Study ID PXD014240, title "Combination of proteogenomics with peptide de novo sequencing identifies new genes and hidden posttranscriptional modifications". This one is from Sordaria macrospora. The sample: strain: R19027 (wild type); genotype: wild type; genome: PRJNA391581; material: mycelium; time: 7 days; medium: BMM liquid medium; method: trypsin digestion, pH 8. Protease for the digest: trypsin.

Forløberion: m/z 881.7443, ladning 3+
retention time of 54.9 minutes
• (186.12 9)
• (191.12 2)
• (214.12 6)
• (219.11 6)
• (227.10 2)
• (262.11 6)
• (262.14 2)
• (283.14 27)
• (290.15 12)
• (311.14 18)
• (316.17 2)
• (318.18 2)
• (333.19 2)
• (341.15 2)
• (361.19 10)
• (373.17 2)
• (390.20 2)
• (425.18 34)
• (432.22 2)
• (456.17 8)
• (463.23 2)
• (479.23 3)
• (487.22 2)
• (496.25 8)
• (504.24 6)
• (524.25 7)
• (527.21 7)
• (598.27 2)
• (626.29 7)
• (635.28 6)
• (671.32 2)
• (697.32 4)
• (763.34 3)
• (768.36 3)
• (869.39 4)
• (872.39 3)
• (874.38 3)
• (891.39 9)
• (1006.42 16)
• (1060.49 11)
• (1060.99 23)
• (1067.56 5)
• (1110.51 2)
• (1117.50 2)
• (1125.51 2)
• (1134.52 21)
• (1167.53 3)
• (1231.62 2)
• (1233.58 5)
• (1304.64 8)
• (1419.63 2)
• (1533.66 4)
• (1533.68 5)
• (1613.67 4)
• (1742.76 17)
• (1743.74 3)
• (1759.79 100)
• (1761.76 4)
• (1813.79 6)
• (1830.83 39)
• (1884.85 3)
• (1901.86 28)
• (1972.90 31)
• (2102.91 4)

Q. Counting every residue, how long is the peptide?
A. The peptide is 23 residues long.

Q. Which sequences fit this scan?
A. YFNVFAAAPENDAVKDQQMNQDK, very strong

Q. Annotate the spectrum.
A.
int FA-CO 191.12
int NV 214.12
int FA 219.11
int PE 227.10
y2 262.14
a2 283.14
int FAA 290.15
b2 311.14
int VFA 318.18
int PEN 341.15
int FNV 361.19
y3-NH3 373.17
y3 390.20
b3 425.18
int NVFA 432.22
int PEND 456.17
y4-NH3 487.22
a4 496.25
y4 504.24
b4 524.25
y5 635.28
b5 671.32
y6 763.34
y7-NH3 874.38
y7 891.39
y8 1006.42
y19 2+ 1060.49
y19 2+ isotope 1060.99
b10 1110.51
y9-NH3 1117.50
y9 1134.52
y10 1233.58
y11 1304.64
y12 1419.63
y13 1533.68
y15-NH3 1742.76
y15 1759.79
y16-NH3 1813.79
y16 1830.83
y17-NH3 1884.85
y17 1901.86
y18 1972.90

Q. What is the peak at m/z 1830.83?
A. The ion y16 gives the peak at m/z 1830.83; it corresponds to the last 16 residues (APENDAVKDQQMNQDK), charge 1+.

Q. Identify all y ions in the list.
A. y2, y3, y4, y5, y6, y7, y8, y9, y10, y11, y12, y13, y15, y16, y17, y18 and y19.

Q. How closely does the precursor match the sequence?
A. The deviation from the calculated m/z of 881.7430 is +1.5 ppm.

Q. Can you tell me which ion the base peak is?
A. What appears at m/z 1759.79 is y15, namely the last 15 residues (PENDAVKDQQMNQDK), charge 1+.